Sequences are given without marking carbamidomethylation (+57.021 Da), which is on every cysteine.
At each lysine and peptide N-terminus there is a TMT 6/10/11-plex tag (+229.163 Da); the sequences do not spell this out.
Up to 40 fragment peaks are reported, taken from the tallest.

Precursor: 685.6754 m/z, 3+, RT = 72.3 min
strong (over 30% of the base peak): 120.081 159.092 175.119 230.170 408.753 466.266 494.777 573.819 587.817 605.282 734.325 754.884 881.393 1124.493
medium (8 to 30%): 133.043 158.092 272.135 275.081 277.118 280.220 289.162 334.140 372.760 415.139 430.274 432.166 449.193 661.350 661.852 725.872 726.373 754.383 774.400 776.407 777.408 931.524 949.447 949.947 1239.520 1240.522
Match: KNDDGWFEGVCNR
Conf.: confident, 99%
Could also be: nothing close
Elemental formula: C83[13C]8H137N23[15N]2O27S
Calculated monoisotopic mass: 2054.0046 Da
Matched intensity: 81%
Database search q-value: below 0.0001
Order taken from the database: K1-D3
Annotation: imm. F (120.081); imm. C(cam) (133.043); y1-NH3 (158.092); imm. W (159.092); y1 (175.119); whole tag (230.170); y2-NH3 (272.135); internal CN (275.081); internal FE (277.118); y2 (289.162); internal FEG (334.140); b3++ (408.753); y3-NH3 (432.166); y3 (449.193); b4++ (466.266); b5++ (494.777); b6++ (587.817); y5 (605.282); b7++ (661.350); b7++ isotope (661.852); b8++ (725.872); b8++ isotope (726.373); y6 (734.325); b9++ (754.383); b9++ isotope (754.884); y7 (881.393); b4 (931.524); y9 (1124.493); y10 (1239.520); y10 isotope (1240.522)

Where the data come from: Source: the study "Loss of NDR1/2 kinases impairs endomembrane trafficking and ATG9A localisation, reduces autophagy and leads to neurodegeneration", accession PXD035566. The sample was sourced from Mus musculus. Sample details: strain: C57BL/6J background; material: hippocampus; time: postnatal day 20; extract: total proteome (phospho-enrichment flow-through), high-pH reversed-phase fraction; tmt mix: 5 control and 5 Ndr1/2 double knockout hippocampi; fraction: high-pH fraction 4. The proteins had been digested by trypsin. The peptide ions were fragmented by HCD; the mass spectrometer was Orbitrap Eclipse.